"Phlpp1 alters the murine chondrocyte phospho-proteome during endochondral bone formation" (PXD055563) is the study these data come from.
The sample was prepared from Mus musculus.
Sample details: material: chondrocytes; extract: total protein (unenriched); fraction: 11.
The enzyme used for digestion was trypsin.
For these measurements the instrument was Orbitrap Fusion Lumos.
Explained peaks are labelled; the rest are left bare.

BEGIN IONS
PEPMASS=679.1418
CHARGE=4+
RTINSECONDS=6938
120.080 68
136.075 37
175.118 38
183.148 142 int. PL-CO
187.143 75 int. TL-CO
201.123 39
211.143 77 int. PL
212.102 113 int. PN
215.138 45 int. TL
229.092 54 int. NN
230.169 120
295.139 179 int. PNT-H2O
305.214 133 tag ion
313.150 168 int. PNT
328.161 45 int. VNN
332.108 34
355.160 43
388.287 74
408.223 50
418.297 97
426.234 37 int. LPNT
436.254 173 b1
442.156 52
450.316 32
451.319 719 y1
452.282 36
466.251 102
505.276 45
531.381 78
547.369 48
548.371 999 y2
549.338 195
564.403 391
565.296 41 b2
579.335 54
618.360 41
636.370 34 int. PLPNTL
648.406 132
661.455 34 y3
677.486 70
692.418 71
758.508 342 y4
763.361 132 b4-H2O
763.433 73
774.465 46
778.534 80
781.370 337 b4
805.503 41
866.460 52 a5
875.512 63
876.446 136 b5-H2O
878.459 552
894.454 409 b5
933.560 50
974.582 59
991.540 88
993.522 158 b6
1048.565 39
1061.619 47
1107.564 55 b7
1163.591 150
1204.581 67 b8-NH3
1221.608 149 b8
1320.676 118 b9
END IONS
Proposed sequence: [TMTpro]-MEDTLVNNVPLPNTLPLPK[TMTpro] 0.99
Modifications: a TMTpro tag on the N-terminus and a TMTpro tag on K19 | Formula: C110[13C]14H207N25[15N]4O35S | Error: -0.0 ppm | Order taken from the database: D3-T4, P10-L15